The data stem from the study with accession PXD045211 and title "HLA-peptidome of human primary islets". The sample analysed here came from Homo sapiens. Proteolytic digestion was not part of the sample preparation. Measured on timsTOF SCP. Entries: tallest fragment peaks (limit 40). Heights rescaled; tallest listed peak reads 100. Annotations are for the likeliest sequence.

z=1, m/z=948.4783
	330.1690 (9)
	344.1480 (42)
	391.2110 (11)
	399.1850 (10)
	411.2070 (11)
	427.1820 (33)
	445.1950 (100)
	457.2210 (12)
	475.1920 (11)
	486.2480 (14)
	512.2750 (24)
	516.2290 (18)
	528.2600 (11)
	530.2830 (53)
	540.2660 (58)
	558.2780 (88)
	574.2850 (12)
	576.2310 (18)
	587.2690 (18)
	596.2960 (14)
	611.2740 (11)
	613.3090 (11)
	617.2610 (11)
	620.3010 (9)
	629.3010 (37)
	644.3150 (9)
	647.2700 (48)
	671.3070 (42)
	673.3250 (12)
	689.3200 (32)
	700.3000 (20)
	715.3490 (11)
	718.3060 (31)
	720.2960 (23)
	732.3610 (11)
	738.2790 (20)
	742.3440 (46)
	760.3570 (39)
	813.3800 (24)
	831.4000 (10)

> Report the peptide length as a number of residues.
It contains 9 residues.

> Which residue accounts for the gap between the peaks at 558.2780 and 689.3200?
They sit 131.0420 apart, and that matches methionine (M) (residue mass 131.0405).

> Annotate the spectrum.
445.20: b4 | 558.28: b5 | 540.27: b5-H2O | 530.28: a5 | 742.34: b7-H2O | 344.15: internal LDD | 671.31: b6-H2O | 760.36: b7 | 427.18: b4-H2O | 689.32: b6 | 813.38: b8-H2O | 475.19: internal DDIM | 732.36: a7 | 391.21: y4 | 831.40: b8 | 330.17: b3

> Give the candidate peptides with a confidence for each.
1. TLDDIMAAV | very strong, 99%

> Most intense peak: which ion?
At m/z 445.1950 the ion is b4, which denotes the first 4 residues (TLDD), charge 1+.

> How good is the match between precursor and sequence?
Theoretical m/z 948.4707; mass error +8.1 ppm.